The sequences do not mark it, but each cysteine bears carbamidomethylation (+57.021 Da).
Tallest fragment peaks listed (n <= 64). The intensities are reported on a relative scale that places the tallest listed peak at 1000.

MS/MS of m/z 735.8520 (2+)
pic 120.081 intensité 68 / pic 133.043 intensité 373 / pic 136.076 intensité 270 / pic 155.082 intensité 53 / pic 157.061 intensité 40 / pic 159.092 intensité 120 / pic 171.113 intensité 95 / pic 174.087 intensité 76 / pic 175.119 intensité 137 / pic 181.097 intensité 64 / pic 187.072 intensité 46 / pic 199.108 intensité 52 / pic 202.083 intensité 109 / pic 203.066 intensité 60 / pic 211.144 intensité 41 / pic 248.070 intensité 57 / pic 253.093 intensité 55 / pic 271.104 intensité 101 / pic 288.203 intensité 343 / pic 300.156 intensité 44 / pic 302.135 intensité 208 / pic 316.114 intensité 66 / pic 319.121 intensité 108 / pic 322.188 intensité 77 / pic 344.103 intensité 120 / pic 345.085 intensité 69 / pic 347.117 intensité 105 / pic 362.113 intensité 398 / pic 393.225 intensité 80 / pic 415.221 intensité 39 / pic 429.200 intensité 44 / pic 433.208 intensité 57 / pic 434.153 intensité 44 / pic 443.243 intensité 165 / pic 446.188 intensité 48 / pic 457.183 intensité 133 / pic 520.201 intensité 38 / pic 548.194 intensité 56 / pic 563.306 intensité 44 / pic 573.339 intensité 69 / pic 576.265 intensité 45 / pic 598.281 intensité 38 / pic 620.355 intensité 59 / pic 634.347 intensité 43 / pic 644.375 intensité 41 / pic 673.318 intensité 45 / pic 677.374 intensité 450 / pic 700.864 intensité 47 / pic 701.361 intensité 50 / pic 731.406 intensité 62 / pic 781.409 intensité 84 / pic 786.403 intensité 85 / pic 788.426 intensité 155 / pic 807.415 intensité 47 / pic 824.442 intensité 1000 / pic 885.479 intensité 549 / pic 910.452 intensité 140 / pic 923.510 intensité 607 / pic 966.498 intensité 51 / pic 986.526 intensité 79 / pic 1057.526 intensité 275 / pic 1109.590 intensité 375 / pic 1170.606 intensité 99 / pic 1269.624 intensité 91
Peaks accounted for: 175.119 y1+; 322.188 y2+; 393.225 y3+; 620.355 y5+; 677.374 y6+; 824.442 y7+; 923.510 y8+; 1109.590 y9+; 1269.624 y10+; 202.083 b2+; 362.113 b3+; 548.194 b4+; 807.415 y7-NH3+; 344.103 b3-H2O+; 345.085 b3-NH3+; 174.087 a2+; 520.201 a4+; 248.070 internal-SC; 319.121 internal-CW-CO; 347.117 internal-CW; 434.153 internal-SCW; 446.188 internal-CWV; 120.081 immonium F; 133.043 immonium C(cam); 159.092 immonium W
Match: NSCWVFGNLAFR (0.99)
Chemical formula: C67H95N19O17S
Calculated monoisotopic mass: 1469.6874 Da
Cleavages seen: 9 of 11
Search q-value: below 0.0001
From protein: PAS domain-containing protein (GPY51_04675, A0A6L9JGI8)
Taxon: Photorhabdus laumondii
Stretches of unproven order: N1-S2, N8-L9
Another precursor seems to contribute: SDVLFEFASSELK/2 at m/z 736.37, with 203.066 b2+; 302.135 b3+; 415.221 b4+; 563.306 y5+; 634.347 y6+; 781.409 y7+; 910.452 y8+; 1057.526 y9+; 1170.606 y10+

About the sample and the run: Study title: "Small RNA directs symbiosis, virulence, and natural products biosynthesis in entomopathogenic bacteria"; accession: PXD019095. Biological source: Photorhabdus laumondii. Proteolysis: trypsin. The instrument in this experiment was Q Exactive.